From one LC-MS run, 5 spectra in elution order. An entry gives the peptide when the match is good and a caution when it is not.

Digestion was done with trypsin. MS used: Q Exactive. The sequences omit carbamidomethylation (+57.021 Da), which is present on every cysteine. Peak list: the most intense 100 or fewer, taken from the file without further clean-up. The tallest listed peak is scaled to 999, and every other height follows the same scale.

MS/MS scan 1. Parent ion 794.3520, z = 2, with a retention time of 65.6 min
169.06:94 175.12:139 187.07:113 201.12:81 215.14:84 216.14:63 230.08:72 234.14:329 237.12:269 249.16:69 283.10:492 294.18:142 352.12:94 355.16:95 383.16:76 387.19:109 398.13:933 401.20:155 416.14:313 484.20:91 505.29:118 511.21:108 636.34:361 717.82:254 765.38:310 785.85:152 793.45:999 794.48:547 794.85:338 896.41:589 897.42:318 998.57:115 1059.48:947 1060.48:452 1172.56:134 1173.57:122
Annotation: 234.14 y2 +SK, 505.29 y4 +KE(me), 636.34 y5 +M, 765.38 y6 +E, 896.41 y7 +M, 1059.48 y8 +Y, 1172.56 y9 +L, 187.07 b2 +EG, 416.14 b4 +ND, 216.14 y2-H2O, 169.06 b2-H2O, 283.10 b3-H2O, 398.13 b4-H2O, 511.21 b5-H2O, 230.08 internal ND, 897.42 y7 M+1, 1060.48 y8 M+1, 1173.57 y9 M+1
Proposed peptides:
1. EGNDLYMEMKE(me)SK (prob. 0.45)
2. EGNDLYMEMK(me)ESK (prob. 0.45)
Too few site-determining ions to place the modification firmly.
Measured neutral mass: 1586.689 Da

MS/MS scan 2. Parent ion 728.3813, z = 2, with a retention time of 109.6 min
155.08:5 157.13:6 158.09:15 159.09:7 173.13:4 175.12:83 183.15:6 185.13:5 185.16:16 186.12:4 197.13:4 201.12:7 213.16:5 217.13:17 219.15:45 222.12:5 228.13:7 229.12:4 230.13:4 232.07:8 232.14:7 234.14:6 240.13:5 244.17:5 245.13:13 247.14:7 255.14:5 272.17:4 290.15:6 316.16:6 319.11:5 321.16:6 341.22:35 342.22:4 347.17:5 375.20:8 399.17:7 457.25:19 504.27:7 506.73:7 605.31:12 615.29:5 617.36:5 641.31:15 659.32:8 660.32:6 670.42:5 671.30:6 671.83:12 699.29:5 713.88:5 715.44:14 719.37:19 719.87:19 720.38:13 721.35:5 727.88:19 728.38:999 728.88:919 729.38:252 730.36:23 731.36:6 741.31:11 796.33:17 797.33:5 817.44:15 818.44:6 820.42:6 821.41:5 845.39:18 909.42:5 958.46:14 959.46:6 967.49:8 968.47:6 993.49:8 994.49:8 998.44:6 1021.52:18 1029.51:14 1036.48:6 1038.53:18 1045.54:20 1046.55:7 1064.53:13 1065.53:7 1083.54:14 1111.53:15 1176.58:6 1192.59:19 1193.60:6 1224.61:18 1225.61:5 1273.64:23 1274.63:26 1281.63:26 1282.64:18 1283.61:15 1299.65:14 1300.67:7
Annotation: 175.12 y1 +R, 232.14 y2 +G, 715.44 y7, 605.31 y12++, 247.14 b2 +FV, 375.20 b3 +Q, 741.31 b7, 998.44 b10 +VSA, 1111.53 b11 +L, 1224.61 b12 +L, 1281.63 b13 +G, 158.09 y1-NH3, 993.49 y10-NH3, 1064.53 y11-NH3, 1192.59 y12-NH3, 219.15 a2, 1083.54 a11, 719.37 parent-H2O++, 728.38 parent++, 719.87 parent-H2O++ M+1, 728.88 parent++ M+1, 729.38 parent++ M+2, 1065.53 y11-NH3 M+1, 1193.60 y12-NH3 M+1, 1225.61 b12 M+1, 1282.64 b13 M+1
Proposed peptides:
1. FVQAGSEVSALLGR plus a sodium ion in place of a proton (+21.982 Da), site not determined (prob. 0.90)
Measured neutral mass: 1454.748 Da

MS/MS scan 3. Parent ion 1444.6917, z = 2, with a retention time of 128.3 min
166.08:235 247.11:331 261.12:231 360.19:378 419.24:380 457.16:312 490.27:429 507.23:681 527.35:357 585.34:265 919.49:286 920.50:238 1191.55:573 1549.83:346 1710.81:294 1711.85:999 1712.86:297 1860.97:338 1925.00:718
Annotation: 419.24 y3 +PFR, 490.27 y4 +A, 919.49 y9, 247.11 b2 +VM(ox), 360.19 b3 +L, 1711.85 y16-NH3, 457.16 internal PEDD, 920.50 y9 M+1, 1712.86 y16-NH3 M+1
Proposed peptides:
1. VM(ox)LMPEDDPNMTYIMVATGTGIAPFR selected as M+2 (prob. 0.55)
2. something else (prob. 0.45)
Measured neutral mass: 2887.369 Da (M+2 peak)

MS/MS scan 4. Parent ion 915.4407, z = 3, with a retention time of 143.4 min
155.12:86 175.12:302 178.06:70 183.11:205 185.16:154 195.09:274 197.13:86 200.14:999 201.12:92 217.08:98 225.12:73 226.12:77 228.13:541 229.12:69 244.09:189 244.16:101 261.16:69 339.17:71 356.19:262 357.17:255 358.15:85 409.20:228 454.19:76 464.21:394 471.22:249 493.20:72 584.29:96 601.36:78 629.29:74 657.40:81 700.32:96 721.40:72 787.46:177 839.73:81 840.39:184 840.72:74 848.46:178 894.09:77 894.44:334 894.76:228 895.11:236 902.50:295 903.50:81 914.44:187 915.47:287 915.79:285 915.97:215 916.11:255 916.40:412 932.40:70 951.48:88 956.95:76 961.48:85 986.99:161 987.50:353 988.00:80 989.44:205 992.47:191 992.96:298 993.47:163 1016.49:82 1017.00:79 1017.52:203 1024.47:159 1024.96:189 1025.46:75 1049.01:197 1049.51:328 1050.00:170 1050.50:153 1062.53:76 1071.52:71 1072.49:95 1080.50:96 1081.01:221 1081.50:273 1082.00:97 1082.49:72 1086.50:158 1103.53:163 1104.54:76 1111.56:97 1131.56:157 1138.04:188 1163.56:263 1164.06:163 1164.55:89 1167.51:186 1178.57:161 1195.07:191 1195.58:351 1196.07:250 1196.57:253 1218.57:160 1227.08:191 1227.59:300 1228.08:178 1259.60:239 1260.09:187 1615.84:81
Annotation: 175.12 y1 +R, 721.40 y6, 1080.50 y9 +EDD, 932.40 y16++, 1024.47 y18++ +AI, 1081.01 y19++ +I, 1195.07 y21++ +DI, 839.73 y22+++ +Q, 228.13 b2 +NL, 356.19 b3 +Q, 471.22 b4 +D, 992.47 y18-CH4SO++, 1049.01 y19-CH4SO++, 1072.49 y19-NH3++, 339.17 b3-NH3, 454.19 b4-NH3, 200.14 a2, 357.17 internal LQD, 1049.51 y19-CH4SO++ M+1, 1081.50 y19++ M+1, 1082.00 y19++ M+2, 1082.49 y19++ M+3
Proposed peptides:
1. NLQDIIAILGM(ox)DELSEDDKMTVSR with a sodium ion in place of a proton (+21.982 Da) (unlocalised) (prob. 0.40)
2. something else (prob. 0.60)
Measured neutral mass: 2743.300 Da

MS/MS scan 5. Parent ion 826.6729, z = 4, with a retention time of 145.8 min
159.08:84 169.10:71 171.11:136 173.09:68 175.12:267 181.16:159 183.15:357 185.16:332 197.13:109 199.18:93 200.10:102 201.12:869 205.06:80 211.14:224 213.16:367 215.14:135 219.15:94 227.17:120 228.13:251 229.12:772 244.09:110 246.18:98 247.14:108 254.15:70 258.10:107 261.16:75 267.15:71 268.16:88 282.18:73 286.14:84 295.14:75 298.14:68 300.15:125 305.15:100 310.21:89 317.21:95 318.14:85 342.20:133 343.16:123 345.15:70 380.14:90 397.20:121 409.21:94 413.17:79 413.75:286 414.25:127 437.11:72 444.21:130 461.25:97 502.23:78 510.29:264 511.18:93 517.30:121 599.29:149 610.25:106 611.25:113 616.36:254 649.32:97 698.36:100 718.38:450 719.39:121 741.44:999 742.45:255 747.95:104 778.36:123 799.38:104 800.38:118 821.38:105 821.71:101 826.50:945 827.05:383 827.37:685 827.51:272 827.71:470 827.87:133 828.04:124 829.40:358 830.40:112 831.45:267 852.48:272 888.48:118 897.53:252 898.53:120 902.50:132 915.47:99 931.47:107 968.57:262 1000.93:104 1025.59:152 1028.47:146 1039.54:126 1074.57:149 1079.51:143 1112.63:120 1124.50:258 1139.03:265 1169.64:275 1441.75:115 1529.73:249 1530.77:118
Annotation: 317.21 y3 +VAK, 517.30 y5 +AE, 616.36 y6 +V, 413.75 y8++ +PI, 897.53 y9 +A, 968.57 y10 +A, 1025.59 y11 +G, 1112.63 y12 +S, 1169.64 y13 +G, 1441.75 y17, 229.12 b2 +DL, 342.20 b3 +I, 201.12 a2, 200.10 internal GAA, 244.09 internal AGD, 282.18 internal API, 286.14 internal GDL, 300.15 internal EAV, 310.21 internal PIV, 510.29 internal PIVAE, 414.25 y8++ M+1, 898.53 y9 M+1
Proposed peptides:
1. DLIAEAVSAGDLVFVTAGMGGGTGSGAAPIVAEVAK selected as M+2 (prob. 0.90)
Theoretical neutral mass: 3300.6912 Da; Explained intensity: 26%; Cleavages seen: 12 of 35; Measured neutral mass: 3302.662 Da (M+2 peak)